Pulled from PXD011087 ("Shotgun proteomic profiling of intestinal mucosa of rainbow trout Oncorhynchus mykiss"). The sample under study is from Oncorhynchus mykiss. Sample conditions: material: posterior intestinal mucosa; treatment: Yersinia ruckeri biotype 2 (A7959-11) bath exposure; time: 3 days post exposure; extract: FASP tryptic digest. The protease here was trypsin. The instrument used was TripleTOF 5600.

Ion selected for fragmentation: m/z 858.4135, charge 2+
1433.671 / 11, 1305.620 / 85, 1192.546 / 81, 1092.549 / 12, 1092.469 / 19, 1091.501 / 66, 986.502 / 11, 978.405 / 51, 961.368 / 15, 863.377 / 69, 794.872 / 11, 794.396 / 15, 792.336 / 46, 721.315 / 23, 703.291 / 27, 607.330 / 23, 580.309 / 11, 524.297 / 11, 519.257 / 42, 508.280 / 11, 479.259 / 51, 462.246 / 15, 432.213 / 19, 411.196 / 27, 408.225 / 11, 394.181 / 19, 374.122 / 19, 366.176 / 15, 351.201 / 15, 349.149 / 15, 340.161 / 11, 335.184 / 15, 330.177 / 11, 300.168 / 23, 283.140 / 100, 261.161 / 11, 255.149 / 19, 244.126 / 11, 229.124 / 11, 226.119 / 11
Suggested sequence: AGPGQLTLDAASDSGNNK, probability 99%
Mods: none
Chemical formula: C69H114N22O29
Calculated mass: 1714.8122 Da
Precursor error: +0.1 ppm
Matched intensity: 69%
Bonds covered: 13 of 17
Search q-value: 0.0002
Measured neutral mass: 1714.812 Da
Stretches of unproven order: A1-G2, S12-D13, G15-N16, N17-K18
Ion assignments:
226.119,b3
244.126,y2-NH3
261.161,y2
283.140,b4
340.161,int(GPGQ)
411.196,b5
432.213,y4
519.257,y5
607.330,b7-H2O
703.291,y7-H2O
721.315,y7
792.336,y8
794.396,y16++
863.377,y9
961.368,y10-NH3
978.405,y10
1091.501,y11
1192.546,y12
1305.620,y13
1433.671,y14